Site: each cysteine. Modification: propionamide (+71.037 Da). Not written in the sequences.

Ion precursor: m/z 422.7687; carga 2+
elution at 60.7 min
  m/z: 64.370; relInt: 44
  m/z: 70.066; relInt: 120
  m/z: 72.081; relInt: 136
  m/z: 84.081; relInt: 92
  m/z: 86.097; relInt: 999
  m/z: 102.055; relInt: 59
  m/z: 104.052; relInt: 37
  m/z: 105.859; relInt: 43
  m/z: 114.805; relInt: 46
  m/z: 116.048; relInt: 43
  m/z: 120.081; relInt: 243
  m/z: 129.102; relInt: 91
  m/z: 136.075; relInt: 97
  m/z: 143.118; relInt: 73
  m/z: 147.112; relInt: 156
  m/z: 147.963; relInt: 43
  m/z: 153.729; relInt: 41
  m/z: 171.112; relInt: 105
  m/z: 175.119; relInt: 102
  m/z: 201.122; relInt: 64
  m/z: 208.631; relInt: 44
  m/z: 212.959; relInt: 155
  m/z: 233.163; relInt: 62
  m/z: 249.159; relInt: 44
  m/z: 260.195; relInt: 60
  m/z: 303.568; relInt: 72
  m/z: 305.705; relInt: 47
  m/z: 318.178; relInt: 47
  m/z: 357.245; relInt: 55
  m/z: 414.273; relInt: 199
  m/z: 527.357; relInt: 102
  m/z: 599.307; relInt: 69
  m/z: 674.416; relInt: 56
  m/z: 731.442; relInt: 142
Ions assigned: y1 147.112; y2 260.195; y3 357.245; y4 414.273; y5 527.357; y6 674.416; y7 731.442; b2 171.112; b3 318.178; y1-H2O 129.102; a2 143.118; Imm-P 70.066; Imm-K-NH3 84.081; Imm-L/I 86.097; Imm-F 120.081
Potential peptides:
* LGFLGPLK, probability 0.99
Modifications: none
Formula: C42H69N9O9
Share of listed intensity explained: 67%
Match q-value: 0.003
Order not shown by the fragments: none

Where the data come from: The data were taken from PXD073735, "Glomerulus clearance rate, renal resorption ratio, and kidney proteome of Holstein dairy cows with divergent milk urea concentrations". Species of origin: Bos taurus. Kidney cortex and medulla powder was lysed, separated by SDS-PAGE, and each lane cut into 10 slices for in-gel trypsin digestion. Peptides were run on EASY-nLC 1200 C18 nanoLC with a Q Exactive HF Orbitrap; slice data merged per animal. Experimental condition: strain: German Holstein; material: kidney cortex and medulla; medium: total mixed ration, 15% crude protein. Digestion was done with trypsin. MS instrument: Q Exactive HF.